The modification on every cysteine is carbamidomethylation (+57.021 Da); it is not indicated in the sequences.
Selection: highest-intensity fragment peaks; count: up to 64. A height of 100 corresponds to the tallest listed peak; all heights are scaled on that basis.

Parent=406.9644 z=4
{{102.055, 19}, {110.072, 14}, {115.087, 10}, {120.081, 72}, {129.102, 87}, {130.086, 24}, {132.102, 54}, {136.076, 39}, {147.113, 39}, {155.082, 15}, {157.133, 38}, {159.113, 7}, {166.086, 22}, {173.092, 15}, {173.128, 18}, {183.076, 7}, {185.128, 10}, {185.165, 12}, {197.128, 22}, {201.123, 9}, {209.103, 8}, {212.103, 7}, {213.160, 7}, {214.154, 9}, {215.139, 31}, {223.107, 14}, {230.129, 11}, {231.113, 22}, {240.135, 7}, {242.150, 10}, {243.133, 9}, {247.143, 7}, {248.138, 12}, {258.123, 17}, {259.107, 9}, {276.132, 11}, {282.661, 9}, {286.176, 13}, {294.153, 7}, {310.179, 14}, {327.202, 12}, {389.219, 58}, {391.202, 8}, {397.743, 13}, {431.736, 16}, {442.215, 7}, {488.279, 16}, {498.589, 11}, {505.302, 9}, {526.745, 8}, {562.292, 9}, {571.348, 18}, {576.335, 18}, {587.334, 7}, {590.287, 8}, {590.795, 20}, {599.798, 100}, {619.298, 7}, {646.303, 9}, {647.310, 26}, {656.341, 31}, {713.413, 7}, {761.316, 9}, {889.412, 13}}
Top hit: LEAISRLCEDKYK, probability 0.90
Mods: only the fixed ones
Monoisotopic mass: 1623.8290 Da
Explained intensity: 35%
Backbone bonds with an ion: 5 of 12
Protein: Cyclin-Y (CCNY, Q8ND76)
Location: 302-314
Order not fixed by the main ion series: L1-E2, S5-K11
What each peak is: immonium E = 102.06 | y1-H2O = 129.10 | y1-NH3 = 130.09 | immonium Y = 136.08 | y1 = 147.11 | a2 = 215.14 | b2 = 243.13 | a3 = 286.18 | y2 = 310.18 | y9-H2O++ = 590.80 | y9++ = 599.80 | y10++ = 656.34

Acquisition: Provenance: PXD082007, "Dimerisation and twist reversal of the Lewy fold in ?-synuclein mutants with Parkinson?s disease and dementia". The sample was sourced from Homo sapiens. Sample details: material: brain; extract: sarkosyl-insoluble fraction; method: label-free LC-MS/MS, Q Exactive Plus. The sample was digested using trypsin. Fragmentation: HCD.